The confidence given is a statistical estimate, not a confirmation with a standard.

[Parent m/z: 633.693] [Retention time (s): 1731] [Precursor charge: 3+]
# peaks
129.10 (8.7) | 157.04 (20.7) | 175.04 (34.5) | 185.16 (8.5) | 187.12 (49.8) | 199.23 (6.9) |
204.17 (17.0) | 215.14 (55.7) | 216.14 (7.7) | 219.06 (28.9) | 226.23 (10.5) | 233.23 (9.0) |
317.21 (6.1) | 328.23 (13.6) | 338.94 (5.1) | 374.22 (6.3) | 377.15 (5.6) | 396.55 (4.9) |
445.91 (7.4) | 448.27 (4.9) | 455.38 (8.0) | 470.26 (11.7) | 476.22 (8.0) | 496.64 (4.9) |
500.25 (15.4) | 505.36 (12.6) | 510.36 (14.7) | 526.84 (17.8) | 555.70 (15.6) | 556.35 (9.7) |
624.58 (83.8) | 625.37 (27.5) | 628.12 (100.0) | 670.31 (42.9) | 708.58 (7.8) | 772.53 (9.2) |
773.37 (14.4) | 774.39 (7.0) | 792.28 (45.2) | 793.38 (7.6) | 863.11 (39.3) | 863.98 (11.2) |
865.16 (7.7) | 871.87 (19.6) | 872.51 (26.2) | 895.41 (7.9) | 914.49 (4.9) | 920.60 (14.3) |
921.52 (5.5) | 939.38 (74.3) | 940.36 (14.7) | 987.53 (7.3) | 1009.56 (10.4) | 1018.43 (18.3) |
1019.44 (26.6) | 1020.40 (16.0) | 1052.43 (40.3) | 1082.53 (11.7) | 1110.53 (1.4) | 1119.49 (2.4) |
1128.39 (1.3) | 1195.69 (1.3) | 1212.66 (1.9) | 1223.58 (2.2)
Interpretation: RQAVTNPQNTLFAIK(ac)R (favoured)
Measured neutral mass: 1898.057 Da
Peaks accounted for:
129.10: a1
157.04: y1-18
175.04: y1
328.23: a3 or y2-17
445.91: y7^2+
448.27: b8^2+
455.38: b4
505.36: b9^2+
555.70: b10^2+
556.35: b5
628.12: prec-18^3+
670.31: b6
772.53: y13^2+ or y6-17
863.11: b15^2+
871.87: y15^2+
895.41: b8
987.53: y8-17
1009.56: b9
1110.53: b10
1223.58: b11

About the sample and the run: Protease for the digest: trypsin. Run on Orbitrap Fusion, fragmented with HCD. Fragments were measured at unit resolution, so match them within 0.5 m/z.